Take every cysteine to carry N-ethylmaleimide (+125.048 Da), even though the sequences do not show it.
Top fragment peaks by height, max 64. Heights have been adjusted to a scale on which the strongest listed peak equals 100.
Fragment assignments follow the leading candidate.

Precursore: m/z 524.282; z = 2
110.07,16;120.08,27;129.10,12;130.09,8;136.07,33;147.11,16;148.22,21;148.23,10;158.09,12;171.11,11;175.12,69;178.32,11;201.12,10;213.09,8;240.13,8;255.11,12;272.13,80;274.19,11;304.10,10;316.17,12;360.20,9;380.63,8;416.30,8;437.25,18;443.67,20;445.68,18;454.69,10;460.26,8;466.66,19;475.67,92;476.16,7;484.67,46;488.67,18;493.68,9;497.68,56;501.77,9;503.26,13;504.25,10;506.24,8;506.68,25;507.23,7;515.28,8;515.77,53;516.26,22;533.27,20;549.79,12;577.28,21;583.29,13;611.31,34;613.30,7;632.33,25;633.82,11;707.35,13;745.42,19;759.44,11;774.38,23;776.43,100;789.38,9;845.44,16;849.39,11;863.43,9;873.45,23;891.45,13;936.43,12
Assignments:
mz,ion
175.12,y1 +R
274.19,y2 +V
437.25,y3 +Y
776.43,y6 +PLE
891.45,y7 +D
272.13,b2 +RD
611.31,b5 +PLE
774.38,b6 +Y
873.45,b7 +V
158.09,y1-NH3
255.11,b2-NH3
515.28,parent-H2O++
515.77,parent-NH3++
136.07,immonium Y
Suggested sequence: RDPLEYVR [probable]
PTMs: none; Theoretical neutral mass: 1046.5509 Da; Intensity explained: 38%; Cleavages seen: 5 of 7; Observed mass: 1046.549 Da; Residues whose order the peaks leave open: P3-E5

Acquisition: Organisms in this study: Yarrowia lipolytica and Rhodotorula toruloides. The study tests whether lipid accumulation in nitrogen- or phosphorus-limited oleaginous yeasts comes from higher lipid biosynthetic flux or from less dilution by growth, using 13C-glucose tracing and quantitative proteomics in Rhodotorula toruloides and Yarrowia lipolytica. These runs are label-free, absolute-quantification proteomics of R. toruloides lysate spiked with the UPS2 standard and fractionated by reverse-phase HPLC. Sample conditions: strain: IFO0880; material: cells; method: label-free data-dependent acquisition, Orbitrap Fusion Lumos. Protein cleavage by trypsin. The method of fragmentation was HCD.